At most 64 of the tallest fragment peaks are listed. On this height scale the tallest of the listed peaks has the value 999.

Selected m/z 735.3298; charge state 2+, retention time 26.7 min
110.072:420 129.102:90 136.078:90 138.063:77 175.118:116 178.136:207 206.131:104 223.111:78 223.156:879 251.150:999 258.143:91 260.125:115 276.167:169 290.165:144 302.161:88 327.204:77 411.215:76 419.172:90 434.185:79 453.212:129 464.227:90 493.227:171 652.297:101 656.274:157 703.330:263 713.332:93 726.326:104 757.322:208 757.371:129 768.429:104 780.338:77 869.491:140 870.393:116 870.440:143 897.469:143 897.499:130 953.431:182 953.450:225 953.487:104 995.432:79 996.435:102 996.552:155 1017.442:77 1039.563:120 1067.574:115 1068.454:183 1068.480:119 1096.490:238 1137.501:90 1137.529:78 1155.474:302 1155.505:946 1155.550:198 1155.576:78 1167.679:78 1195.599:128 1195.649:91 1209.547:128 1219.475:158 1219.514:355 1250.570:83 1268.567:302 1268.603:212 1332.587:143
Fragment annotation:
110.072	imm. H
136.078	imm. Y
175.118	y1
223.156	a2
251.150	b2
276.167	y2
419.172	y3-NH3
453.212	b4
493.227	y4
656.274	y5
703.330	prec-CH4SO^2
713.332	b6
726.326	prec-H2O^2
757.322	y6
953.450	y8-CH4SO
1017.442	y8
1068.480	y9-CH4SO
1155.505	y10-CH4SO
1219.514	y10
1332.587	y11
Peptide call: HLSDM[+15.9949]LTYGC[+57.0215]TR
Probability: 0.99
PTMs: oxidation on M5 and carbamidomethylation on C10 | Species: Mus musculus

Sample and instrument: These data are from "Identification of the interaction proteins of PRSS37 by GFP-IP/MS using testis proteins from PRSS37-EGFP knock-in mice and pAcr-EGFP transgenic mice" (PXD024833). Sample: Mus musculus. Sample details: material: testis; genotype: PRSS37-EGFP knock-in heterozygous; extract: anti-GFP immunoprecipitation. Proteins were digested with trypsin. The instrument in this experiment was TripleTOF 5600.